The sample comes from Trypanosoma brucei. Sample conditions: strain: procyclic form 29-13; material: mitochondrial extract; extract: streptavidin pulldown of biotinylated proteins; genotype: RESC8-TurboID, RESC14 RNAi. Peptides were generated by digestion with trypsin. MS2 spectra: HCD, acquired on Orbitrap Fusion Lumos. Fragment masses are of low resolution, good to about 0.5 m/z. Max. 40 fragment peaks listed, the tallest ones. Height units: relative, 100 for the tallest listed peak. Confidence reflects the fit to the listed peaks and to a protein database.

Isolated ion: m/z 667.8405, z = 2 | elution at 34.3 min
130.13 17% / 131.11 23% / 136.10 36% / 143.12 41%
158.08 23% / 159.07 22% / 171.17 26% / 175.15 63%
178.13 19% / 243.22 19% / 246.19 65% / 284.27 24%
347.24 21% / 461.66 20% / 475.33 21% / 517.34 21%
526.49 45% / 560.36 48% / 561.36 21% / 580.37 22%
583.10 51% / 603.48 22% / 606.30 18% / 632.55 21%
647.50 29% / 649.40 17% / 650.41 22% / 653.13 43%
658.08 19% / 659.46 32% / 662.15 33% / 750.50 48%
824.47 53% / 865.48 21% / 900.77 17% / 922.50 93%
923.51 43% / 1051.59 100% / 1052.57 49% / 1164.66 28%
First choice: GLIEGDFQKGDR (confidence 99%)
Mods: none | Chemical formula: C57H91N17O20 | Calculated monoisotopic mass: 1333.6626 Da | Mass error: +2.9 ppm | Intensity explained: 56% | Organism: Trypanosoma brucei | Precursor neutral mass: 1333.666 Da | Stretches of unproven order: G1-L2, G10-D11
Identified fragments:
ion	m/z
a2	143.12
y1-NH3	158.08
b2	171.17
y1	175.15
b3	284.27
y3	347.24
y8^2	461.66
y4	475.33
y9-H2O^2	517.34
y9^2	526.49
y10^2	583.10
y5	603.48
y6	750.50
y7	865.48
y8	922.50
y8 M+1	923.51
y9	1051.59
y9 M+1	1052.57
y10	1164.66